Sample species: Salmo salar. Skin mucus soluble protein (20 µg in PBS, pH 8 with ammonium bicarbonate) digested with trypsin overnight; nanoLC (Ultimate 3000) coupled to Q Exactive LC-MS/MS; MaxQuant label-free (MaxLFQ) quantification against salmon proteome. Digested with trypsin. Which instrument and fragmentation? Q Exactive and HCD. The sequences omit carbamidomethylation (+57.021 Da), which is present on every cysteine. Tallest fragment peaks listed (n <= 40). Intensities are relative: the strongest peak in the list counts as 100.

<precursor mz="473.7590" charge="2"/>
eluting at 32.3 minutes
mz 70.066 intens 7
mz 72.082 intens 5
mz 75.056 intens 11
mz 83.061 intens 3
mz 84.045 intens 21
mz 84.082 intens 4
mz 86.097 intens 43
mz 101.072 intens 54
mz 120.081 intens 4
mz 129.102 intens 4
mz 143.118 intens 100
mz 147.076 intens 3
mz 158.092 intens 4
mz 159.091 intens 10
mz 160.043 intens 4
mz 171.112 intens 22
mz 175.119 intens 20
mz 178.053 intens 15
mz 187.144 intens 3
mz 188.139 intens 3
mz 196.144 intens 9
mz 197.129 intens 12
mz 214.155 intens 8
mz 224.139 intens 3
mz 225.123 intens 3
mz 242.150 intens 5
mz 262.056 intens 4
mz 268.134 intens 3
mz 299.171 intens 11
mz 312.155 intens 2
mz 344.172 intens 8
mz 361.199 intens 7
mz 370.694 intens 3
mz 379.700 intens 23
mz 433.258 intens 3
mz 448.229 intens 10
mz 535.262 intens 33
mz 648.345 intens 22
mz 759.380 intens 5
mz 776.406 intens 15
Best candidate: GIQLSSWR
How sure: 99%
Mods: none
Chemical formula: C42H67N13O12
Calculated monoisotopic mass: 945.5032 Da
Share of listed intensity explained: 81%
Bonds covered: 6 of 7
Source protein: Mucin-5AC (LOC106587462, A0ABM3E1Z7)
Species: Salmo salar
Residues whose order the peaks leave open: G1-I2
Peaks accounted for:
y1 175.119
y2 361.199
y3 448.229
y4 535.262
y4(2+) 268.134
y5 648.345
y6 776.406
b2 171.112
b3 299.171
y1-NH3 158.092
y2-NH3 344.172
y6-NH3 759.380
y6-H2O(2+) 379.700
a2 143.118
int. IQ-CO 214.155
int. IQ 242.150
immonium Q-NH3 84.045
immonium L/I 86.097
immonium Q 101.072
immonium W 159.091